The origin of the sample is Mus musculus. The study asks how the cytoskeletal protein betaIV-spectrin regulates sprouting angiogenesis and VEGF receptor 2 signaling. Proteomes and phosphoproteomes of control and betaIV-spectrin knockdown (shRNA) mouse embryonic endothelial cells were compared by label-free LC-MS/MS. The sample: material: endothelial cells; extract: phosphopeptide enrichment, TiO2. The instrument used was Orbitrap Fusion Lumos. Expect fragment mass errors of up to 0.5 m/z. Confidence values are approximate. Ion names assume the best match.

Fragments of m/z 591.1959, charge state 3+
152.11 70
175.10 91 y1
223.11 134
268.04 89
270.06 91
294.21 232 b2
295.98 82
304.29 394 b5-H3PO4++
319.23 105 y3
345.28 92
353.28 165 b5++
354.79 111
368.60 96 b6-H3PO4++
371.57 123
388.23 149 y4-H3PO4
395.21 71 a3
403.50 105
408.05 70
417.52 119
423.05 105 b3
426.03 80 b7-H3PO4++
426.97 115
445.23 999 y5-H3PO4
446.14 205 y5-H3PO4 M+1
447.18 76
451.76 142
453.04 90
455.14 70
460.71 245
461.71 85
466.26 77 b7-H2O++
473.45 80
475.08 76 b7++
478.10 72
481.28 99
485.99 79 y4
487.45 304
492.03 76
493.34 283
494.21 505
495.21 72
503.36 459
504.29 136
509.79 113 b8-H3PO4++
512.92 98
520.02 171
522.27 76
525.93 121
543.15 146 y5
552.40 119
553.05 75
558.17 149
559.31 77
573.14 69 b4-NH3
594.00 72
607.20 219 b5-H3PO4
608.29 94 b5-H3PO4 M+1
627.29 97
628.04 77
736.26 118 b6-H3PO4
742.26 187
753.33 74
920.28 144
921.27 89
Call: RHES(+79.97)DEDS(+79.97)LGS(+79.97)SGR
P(correct): 80%
Other possibilities: RHES(+79.97)DEDS(+79.97)LGSS(+79.97)GR, probability 15%
Too few site-determining ions to place the modification firmly.
Neutral mass: 1770.566 Da